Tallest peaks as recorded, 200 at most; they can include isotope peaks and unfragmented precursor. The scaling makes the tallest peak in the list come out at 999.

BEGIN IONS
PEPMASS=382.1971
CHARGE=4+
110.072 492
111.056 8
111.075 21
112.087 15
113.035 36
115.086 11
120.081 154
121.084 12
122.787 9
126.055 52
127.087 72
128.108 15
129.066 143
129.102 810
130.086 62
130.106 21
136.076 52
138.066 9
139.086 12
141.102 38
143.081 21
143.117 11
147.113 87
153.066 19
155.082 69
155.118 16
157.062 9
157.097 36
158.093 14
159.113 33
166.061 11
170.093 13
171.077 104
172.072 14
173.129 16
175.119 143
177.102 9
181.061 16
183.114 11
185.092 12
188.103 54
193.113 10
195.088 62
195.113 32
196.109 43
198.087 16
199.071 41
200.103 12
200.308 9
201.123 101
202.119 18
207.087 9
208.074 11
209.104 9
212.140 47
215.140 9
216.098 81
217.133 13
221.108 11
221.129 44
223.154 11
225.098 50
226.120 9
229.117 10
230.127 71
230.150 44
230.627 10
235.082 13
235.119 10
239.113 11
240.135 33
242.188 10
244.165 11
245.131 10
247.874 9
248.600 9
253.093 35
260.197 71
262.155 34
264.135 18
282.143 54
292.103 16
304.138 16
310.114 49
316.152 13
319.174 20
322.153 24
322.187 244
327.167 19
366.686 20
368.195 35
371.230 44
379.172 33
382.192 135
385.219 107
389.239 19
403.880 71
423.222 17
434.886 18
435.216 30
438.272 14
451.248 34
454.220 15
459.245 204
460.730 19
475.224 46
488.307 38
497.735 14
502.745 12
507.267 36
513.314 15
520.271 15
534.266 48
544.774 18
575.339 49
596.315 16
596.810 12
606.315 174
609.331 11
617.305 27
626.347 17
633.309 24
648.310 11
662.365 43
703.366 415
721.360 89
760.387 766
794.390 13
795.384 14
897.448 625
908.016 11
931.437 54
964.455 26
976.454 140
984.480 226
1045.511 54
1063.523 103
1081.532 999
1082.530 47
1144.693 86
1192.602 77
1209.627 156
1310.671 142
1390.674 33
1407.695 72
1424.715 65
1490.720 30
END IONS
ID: TNTKPSHGPFHFR (almost certain)
Formula: C69H100N22O18; Monoisotopic mass: 1524.7586 Da; Precursor error: +0.5 ppm; Explained intensity: 61%; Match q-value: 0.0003; Source protein: Large ribosomal subunit protein uL13 (NEMVEDRAFT_v1g188032, A7SBZ8); Residues: 62-74; Stretches of unproven order: none
Fragment annotation: 175.119 = y1 +R, 322.187 = y2 +F, 459.245 = y3 +H, 230.127 = y3^2+, 606.315 = y4 +F, 703.366 = y5 +P, 760.387 = y6 +G, 897.448 = y7 +H, 984.480 = y8 +S, 1081.532 = y9 +P, 1209.627 = y10 +K, 403.880 = y10^3+, 1310.671 = y11 +T, 1424.715 = y12 +N, 216.098 = b2 +TN, 460.730 = b9^2+, 534.266 = b10^2+ +F, 158.093 = y1-17, 1063.523 = y9-18, 1192.602 = y10-17, 596.315 = y10-18^2+, 1407.695 = y12-17, 198.087 = b2-18, 199.071 = b2-17, 188.103 = a2, 127.087 = int. GP-28, 155.082 = int. GP, 157.097 = int. PS-28, 185.092 = int. PS, 195.088 = int. HG, 207.087 = int. SH-18, 212.140 = int. TK-18, 225.098 = int. SH, 230.150 = int. TK, 304.138 = int. PSH-18, 322.153 = int. PSH, 379.172 = int. PSHG, 110.072 = H immonium, 112.087 = R-17 immonium, 120.081 = F immonium, 111.075 = H immonium M+1, 121.084 = F immonium M+1, 230.627 = y3^2+ M+1, 1082.530 = y9 M+1

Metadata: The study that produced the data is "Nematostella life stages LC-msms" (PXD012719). The sample analysed here came from Nematostella vectensis. Digestion: trypsin. The experiment used Q Exactive as its mass spectrometer. Peaks come from MaxQuant's processed lists, in which most multiply charged fragments are given as 1+.